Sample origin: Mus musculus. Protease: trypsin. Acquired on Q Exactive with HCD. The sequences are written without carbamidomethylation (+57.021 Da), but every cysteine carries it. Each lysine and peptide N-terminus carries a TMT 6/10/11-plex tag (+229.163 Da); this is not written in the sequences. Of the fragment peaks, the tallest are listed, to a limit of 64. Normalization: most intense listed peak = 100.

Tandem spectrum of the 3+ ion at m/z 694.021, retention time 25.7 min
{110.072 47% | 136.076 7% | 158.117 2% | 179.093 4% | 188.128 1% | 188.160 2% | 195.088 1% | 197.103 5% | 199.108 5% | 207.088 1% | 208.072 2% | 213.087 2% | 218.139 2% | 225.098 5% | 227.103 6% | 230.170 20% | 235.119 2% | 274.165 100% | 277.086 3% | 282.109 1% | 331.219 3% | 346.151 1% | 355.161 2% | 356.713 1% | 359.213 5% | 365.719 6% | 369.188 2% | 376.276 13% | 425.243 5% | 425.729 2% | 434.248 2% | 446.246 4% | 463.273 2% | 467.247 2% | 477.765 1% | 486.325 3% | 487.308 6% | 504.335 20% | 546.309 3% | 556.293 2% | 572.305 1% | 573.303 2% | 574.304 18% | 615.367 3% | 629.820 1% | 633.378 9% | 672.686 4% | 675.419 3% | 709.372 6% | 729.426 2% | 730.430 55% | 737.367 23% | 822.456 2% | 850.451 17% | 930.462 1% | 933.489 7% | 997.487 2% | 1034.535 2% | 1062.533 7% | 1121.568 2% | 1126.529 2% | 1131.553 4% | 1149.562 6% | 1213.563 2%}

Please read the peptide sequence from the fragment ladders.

The precursor has m/z 694.021 and charge 3+, which gives a neutral mass of 2079.041 Da.

Reading from the C-terminal end, the y series starts at water plus a proton (19.018):
y1 376.276: +357.258 = K(+229.16)
y2 504.335: +128.059 = Q
y3 633.378: +129.043 = E
y4 730.430: +97.052 = P
From the final y ion to the whole peptide (MH+): 1349.62 = a gap, left open

From the N-terminus, the b series, with one proton (1.007) as its origin:
b1 359.213: +358.206 = E with the terminal +229.16
b2 446.246: +87.033 = S
b3 574.304: +128.058 = Q
b4 737.367: +163.063 = Y
b5 850.451: +113.084 = L/I
b6 997.487: +147.036 = M(+15.99)
b7 1126.529: +129.042 = E
b8 1213.563: +87.034 = S

Between the cleavages of b 1213.563 and y 730.430, by the precursor mass: 137.06 = H

Peptide matched to the spectrum: ESQYLM(ox)ESHPEQK, computed mass 2079.035 Da. The steps do not tell L from I, so the letters chosen there are not shown by the ladders.

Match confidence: very high, 99%
Matched peaks: imm(H) (110.072) | imm(Y) (136.076) | int. SH-CO (197.103) | int. PE-CO (199.108) | int. SH-H2O (207.088) | int. SH (225.098) | int. PE (227.103) | tag ion (230.170) | int. HP (235.119) | int. M(ox)E (277.086) | a(1) (331.219) | int. PEQ (355.161) | y(4)-H2O 2+ (356.713) | b(1) (359.213) | y(4) 2+ (365.719) | y(1) (376.276) | y(5)-H2O 2+ (425.243) | y(5) 2+ (434.248) | b(2) (446.246) | y(6) 2+ (477.765) | y(2)-H2O (486.325) | y(2)-NH3 (487.308) | y(2) (504.335) | a(3) (546.309) | b(3)-H2O (556.293) | b(3) (574.304) | y(3)-H2O (615.367) | y(3) (633.378) | prec-CH4SO 3+ (672.686) | a(4) (709.372) | y(4) (730.430) | b(4) (737.367) | a(5) (822.456) | b(5) (850.451) | b(6)-CH4SO (933.489) | b(6) (997.487) | b(7)-CH4SO (1062.533) | b(7) (1126.529) | b(8)-CH4SO (1149.562) | b(8) (1213.563)